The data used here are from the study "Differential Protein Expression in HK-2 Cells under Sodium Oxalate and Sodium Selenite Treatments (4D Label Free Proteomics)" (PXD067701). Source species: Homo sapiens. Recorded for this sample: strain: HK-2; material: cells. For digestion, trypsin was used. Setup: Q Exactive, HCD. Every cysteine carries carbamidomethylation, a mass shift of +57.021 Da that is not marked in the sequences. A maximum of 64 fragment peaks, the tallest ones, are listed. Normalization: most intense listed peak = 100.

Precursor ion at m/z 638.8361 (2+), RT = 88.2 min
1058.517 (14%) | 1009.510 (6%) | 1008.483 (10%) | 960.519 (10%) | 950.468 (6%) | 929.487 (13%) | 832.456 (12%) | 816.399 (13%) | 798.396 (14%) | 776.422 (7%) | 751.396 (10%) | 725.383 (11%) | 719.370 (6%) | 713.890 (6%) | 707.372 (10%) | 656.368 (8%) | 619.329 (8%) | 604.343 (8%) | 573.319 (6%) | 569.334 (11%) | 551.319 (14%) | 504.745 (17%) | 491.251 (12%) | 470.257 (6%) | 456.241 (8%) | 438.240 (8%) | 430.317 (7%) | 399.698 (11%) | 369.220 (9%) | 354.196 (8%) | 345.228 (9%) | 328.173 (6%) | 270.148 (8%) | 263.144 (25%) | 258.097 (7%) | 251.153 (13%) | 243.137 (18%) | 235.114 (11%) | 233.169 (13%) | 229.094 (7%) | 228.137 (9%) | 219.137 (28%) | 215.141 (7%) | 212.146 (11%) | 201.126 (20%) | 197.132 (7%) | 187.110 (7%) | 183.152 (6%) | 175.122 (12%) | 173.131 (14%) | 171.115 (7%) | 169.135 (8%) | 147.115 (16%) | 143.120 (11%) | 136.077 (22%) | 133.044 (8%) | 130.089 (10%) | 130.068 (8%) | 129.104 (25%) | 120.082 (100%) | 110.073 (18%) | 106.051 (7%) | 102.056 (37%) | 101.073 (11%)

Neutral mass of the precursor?
A neutral mass of 1275.658 Da follows from (m/z − 1.00728) × 2.

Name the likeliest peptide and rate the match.
TPAVSISCLELS - confident, 99%

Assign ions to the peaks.
102.056,imm(E)
219.137,y2+
201.126,y2-H2O+
551.319,b6-H2O+
798.396,b8-H2O+
1058.517,b10+
816.399,b8+
929.487,b9+
569.334,b6+
369.220,b4+
270.148,b3+
456.241,b5+
656.368,b7+
438.240,b5-H2O+
133.044,imm(C(cam))
171.115,a2+
106.051,y1+

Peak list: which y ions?
y1 and y2.

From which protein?
Proton-coupled zinc antiporter SLC30A1 (SLC30A1, Q9Y6M5), residues 462 to 473.